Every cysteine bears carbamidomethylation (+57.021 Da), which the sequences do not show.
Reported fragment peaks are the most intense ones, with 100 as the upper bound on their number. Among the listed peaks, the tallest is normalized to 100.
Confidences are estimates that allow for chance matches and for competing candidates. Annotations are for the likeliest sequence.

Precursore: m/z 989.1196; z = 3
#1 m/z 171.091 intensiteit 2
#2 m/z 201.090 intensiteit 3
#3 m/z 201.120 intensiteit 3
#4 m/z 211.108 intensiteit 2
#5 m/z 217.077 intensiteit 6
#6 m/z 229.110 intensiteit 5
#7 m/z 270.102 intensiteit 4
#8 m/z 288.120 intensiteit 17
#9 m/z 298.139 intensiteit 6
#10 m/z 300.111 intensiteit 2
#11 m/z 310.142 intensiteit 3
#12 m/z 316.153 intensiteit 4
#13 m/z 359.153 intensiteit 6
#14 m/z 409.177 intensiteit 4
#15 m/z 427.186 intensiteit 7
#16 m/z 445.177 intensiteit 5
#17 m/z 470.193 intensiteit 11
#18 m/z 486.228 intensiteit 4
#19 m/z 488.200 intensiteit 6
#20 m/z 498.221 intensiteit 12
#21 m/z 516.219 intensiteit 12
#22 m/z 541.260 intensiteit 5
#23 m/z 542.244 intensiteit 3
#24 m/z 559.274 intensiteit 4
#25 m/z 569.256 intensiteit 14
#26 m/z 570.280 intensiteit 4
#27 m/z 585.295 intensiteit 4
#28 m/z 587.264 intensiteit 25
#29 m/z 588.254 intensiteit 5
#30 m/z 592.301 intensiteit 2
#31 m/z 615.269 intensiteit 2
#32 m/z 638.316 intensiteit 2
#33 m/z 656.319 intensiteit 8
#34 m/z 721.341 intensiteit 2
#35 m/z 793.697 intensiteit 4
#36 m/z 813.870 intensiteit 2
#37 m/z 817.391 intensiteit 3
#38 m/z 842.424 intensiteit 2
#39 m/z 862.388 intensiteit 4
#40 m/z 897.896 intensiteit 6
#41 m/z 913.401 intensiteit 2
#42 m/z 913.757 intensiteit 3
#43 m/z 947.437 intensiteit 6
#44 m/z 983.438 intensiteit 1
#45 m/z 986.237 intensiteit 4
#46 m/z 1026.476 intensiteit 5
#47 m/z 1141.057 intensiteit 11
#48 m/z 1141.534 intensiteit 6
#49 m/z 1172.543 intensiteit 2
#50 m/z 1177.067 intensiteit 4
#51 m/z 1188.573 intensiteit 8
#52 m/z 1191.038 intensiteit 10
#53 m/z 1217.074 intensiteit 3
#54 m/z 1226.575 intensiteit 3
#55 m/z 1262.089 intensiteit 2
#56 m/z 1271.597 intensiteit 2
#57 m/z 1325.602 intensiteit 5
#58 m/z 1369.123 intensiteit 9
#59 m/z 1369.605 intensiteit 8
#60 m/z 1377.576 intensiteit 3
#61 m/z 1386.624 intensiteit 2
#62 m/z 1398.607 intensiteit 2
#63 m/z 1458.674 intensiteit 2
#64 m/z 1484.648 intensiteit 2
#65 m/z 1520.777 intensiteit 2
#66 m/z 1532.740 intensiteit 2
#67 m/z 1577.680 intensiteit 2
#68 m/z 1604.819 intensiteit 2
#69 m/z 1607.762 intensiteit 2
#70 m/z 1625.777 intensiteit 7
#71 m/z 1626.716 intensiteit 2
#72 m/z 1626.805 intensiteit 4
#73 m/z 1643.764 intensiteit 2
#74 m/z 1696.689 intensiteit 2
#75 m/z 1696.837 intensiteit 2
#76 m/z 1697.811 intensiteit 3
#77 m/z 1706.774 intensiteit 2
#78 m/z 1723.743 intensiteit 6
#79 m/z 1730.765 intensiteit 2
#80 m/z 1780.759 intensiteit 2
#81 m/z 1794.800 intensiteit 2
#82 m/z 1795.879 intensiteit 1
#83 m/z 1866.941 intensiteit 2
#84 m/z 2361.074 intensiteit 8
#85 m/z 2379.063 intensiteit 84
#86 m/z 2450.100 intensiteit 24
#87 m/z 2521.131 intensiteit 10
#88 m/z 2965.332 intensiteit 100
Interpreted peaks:
721.341 y7
1188.573 y11
1369.605 y12 +T[+79.9663]
1484.648 y13 +D
1626.716 y15 +AA
813.870 y15²⁺
1723.743 y16 +P
862.388 y16²⁺
1794.800 y17 +A
897.896 y17²⁺
947.437 y18²⁺ +V
1026.476 y20²⁺ +SA
1141.534 y22²⁺ +TE
2379.063 y23 +P
2450.100 y24 +A
2521.131 y25 +A
1325.602 y26²⁺ +E
1369.123 y27²⁺ +S
316.153 b3 +EVS
587.264 b6 +EAA
1271.597 y12-H3PO4
1386.624 y13-H3PO4
1625.777 y16-H3PO4
1696.837 y17-H3PO4
1795.879 y18-H3PO4
1866.941 y19-H3PO4
2361.074 y23-H2O
1141.057 y23-H3PO4²⁺
211.108 b2-H2O
298.139 b3-H2O
427.186 b4-H2O
498.221 b5-H2O
569.256 b6-H2O
201.120 a2
559.274 a6
983.438 p-NH3³⁺
2965.332 p
288.120 SEA internal
585.295 PTESAV internal
First choice: EVSEAAPTESAVAPAADT[+79.9663]PDRVATSDEKA, probability 0.95
Modifications: phosphorylation on T18; Chemical formula: C119H194N33O53P; Mass error: +4.5 ppm; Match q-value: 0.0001; Measured neutral mass: 2964.337 Da

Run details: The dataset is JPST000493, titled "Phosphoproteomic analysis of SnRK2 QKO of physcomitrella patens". Experimental condition: organism: Physcomitrella patens. Peptides were generated by digestion with trypsin. Instrument used: TripleTOF 5600.